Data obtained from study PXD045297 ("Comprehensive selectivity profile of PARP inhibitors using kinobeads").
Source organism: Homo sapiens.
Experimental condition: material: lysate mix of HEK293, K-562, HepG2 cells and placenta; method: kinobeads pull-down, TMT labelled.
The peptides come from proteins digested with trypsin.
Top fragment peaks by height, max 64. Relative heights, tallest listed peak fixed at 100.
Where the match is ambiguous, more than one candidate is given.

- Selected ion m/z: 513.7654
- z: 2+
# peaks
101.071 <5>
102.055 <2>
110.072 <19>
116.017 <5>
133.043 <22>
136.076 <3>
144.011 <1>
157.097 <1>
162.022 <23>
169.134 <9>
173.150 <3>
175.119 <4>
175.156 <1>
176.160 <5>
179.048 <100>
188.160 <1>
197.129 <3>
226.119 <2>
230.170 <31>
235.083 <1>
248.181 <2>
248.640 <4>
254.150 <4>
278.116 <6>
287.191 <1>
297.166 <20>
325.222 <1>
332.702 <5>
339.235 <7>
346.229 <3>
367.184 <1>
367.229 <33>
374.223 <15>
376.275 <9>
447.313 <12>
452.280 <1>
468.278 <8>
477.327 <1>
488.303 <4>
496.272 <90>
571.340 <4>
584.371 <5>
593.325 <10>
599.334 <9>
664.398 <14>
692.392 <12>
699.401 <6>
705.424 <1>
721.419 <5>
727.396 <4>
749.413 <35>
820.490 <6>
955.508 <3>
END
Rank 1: (+229.16)-HEPVGVC(+57.02)
Probability: 99%
PTMs: a TMT 6/10/11-plex tag on the N-terminus and carbamidomethylation on C7
Chemical formula: C41[13C]4H72N11[15N]O13S
Precursor error: -0.4 ppm
Cleavages seen: 6 of 6
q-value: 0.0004
Cleavage: one end was not made by the enzyme
Residues whose order the peaks leave open: none
Annotation: 102.055 = imm(E) | 110.072 = imm(H) | 133.043 = imm(C(cam)) | 157.097 = int. VG | 169.134 = int. PV-CO | 179.048 = y1 | 197.129 = int. PV | 230.170 = whole tag | 254.150 = int. PVG | 278.116 = y2 | 339.235 = a1 | 367.229 = b1 | 468.278 = a2 | 496.272 = b2 | 593.325 = b3 | 664.398 = a4 | 692.392 = b4 | 721.419 = a5 | 749.413 = b5